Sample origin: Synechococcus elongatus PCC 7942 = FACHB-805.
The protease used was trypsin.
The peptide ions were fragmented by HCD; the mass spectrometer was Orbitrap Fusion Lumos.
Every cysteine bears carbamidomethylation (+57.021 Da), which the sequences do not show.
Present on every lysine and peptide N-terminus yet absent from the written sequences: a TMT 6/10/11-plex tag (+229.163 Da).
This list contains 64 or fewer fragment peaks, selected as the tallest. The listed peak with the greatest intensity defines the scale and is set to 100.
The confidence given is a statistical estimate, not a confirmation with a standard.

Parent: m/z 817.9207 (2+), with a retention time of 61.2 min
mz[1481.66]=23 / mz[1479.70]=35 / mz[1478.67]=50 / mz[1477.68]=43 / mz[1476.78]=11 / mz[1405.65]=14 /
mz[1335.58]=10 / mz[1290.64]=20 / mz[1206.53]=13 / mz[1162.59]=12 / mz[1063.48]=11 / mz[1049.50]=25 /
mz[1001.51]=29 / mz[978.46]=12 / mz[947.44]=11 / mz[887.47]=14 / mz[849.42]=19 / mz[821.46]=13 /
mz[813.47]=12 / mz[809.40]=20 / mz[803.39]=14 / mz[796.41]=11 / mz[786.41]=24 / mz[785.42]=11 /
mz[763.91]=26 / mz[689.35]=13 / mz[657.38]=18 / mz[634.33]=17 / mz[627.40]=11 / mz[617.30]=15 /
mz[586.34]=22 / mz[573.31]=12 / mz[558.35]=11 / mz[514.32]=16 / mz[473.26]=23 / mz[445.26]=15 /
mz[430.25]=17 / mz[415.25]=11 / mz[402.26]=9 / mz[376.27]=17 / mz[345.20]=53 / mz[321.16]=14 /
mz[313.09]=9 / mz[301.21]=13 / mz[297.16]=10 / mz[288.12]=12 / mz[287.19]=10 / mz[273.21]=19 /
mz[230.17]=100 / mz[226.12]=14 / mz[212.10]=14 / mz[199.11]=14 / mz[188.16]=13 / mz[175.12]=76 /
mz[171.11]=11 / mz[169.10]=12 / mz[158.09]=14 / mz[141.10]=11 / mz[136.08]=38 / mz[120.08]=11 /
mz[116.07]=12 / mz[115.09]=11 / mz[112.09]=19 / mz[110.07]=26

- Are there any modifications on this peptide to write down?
  No, nothing to report.

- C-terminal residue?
  Arginine [R].

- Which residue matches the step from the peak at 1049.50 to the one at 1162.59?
  The separation is 113.09, consistent with leucine or isoleucine (L/I) at residue mass 113.08.

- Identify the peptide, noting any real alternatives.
  DQLAETNPAGAYR - 99%

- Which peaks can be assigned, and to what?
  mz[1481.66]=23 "?" / mz[1479.70]=35 "?" / mz[1478.67]=50 "?" / mz[1477.68]=43 "?" / mz[1476.78]=11 "?" / mz[1405.65]=14 "?" /
mz[1335.58]=10 "?" / mz[1290.64]=20 "y12" / mz[1206.53]=13 "?" / mz[1162.59]=12 "y11" / mz[1063.48]=11 "?" / mz[1049.50]=25 "y10" /
mz[1001.51]=29 "b7" / mz[978.46]=12 "y9" / mz[947.44]=11 "?" / mz[887.47]=14 "b6" / mz[849.42]=19 "y8" / mz[821.46]=13 "?" /
mz[813.47]=12 "?" / mz[809.40]=20 "precursor-17^2" / mz[803.39]=14 "?" / mz[796.41]=11 "?" / mz[786.41]=24 "b5" / mz[785.42]=11 "?" /
mz[763.91]=26 "?" / mz[689.35]=13 "?" / mz[657.38]=18 "b4" / mz[634.33]=17 "y6" / mz[627.40]=11 "?" / mz[617.30]=15 "y6-17" /
mz[586.34]=22 "b3" / mz[573.31]=12 "?" / mz[558.35]=11 "a3" / mz[514.32]=16 "?" / mz[473.26]=23 "b2" / mz[445.26]=15 "a2" /
mz[430.25]=17 "?" / mz[415.25]=11 "?" / mz[402.26]=9 "?" / mz[376.27]=17 "?" / mz[345.20]=53 "b1" / mz[321.16]=14 "y2-17" /
mz[313.09]=9 "?" / mz[301.21]=13 "?" / mz[297.16]=10 "PAGA internal" / mz[288.12]=12 "?" / mz[287.19]=10 "?" / mz[273.21]=19 "?" /
mz[230.17]=100 "intact tag" / mz[226.12]=14 "PAG internal" / mz[212.10]=14 "?" / mz[199.11]=14 "?" / mz[188.16]=13 "?" / mz[175.12]=76 "y1" /
mz[171.11]=11 "?" / mz[169.10]=12 "?" / mz[158.09]=14 "y1-17" / mz[141.10]=11 "?" / mz[136.08]=38 "Y immonium" / mz[120.08]=11 "?" /
mz[116.07]=12 "?" / mz[115.09]=11 "?" / mz[112.09]=19 "R-17 immonium" / mz[110.07]=26 "?"